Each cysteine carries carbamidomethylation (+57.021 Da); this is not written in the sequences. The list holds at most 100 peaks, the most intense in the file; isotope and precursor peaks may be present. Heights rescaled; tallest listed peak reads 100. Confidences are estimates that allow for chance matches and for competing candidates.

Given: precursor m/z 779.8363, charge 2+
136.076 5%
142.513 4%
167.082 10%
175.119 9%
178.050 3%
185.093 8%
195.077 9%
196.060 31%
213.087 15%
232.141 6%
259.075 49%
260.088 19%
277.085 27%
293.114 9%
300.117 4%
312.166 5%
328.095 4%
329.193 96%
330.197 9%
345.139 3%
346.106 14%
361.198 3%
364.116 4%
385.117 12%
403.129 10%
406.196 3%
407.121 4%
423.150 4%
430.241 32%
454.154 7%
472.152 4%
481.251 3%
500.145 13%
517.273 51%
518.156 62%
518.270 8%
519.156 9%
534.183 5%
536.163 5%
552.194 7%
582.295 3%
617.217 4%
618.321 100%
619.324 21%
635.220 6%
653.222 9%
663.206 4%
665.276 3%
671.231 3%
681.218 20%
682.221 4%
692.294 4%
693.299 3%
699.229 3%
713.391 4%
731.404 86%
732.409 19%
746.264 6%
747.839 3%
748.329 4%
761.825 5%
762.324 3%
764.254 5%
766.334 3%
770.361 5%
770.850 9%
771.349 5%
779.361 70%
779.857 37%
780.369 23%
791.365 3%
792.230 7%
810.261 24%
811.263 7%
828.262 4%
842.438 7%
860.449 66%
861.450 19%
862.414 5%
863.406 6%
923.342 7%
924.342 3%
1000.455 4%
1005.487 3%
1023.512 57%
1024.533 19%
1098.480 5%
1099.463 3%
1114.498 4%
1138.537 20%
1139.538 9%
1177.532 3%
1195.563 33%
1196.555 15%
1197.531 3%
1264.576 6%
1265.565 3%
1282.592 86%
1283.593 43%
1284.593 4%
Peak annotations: Imm-Y at 136.076 | y(1) at 175.119 | b(2)-CH4SO at 213.087 | y(2) at 232.141 | b(2)-H2O at 259.075 | internal SGD at 260.088 | b(2) at 277.085 | internal YE at 293.114 | b(3)-CH4SO at 300.117 | y(3)-NH3 at 312.166 | y(3) at 329.193 | y(3) M+1 at 330.197 | b(3)-H2O at 346.106 | b(3) at 364.116 | b(4)-H2O at 403.129 | internal YEL at 406.196 | internal M(+15.99)SGD at 407.121 | internal SGDY at 423.150 | y(4) at 430.241 | y(5) at 517.273 | b(5)-H2O at 518.156 | b(5)-H2O M+1 at 519.156 | b(5) at 536.163 | y(6) at 618.321 | y(6) M+1 at 619.324 | a(6) at 671.231 | b(6)-H2O at 681.218 | b(6)-H2O M+1 at 682.221 | b(6) at 699.229 | y(7)-H2O at 713.391 | y(7) at 731.404 | y(7) M+1 at 732.409 | prec-CH4SO(2+) at 747.839 | b(7)-H2O at 810.261 | b(7)-H2O M+1 at 811.263 | y(8)-H2O at 842.438 | y(8) at 860.449 | y(8) M+1 at 861.450 | b(8)-H2O at 923.342 | b(8)-H2O M+1 at 924.342 | y(9) at 1023.512 | y(10) at 1138.537 | y(10) M+1 at 1139.538 | y(11) at 1195.563 | y(12)-H2O at 1264.576 | y(12) at 1282.592 | y(12) M+1 at 1283.593 | y(12) M+2 at 1284.593
Shortlist:
* EM(+15.99)SGDYELTSTPGR, 0.99
Formula: C63H99N17O27S
Monoisotopic mass: 1557.6617 Da
Precursor error: -2.3 ppm
Share of listed intensity explained: 72%
Observed mass: 1557.658 Da

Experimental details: Sample: Scophthalmus maximus. Experimental condition: material: liver lipid droplets; time: 48 hours post-injection; treatment: PBS injection (control). Protein cleavage by trypsin. Spectra were recorded on Q Exactive HF using HCD fragmentation.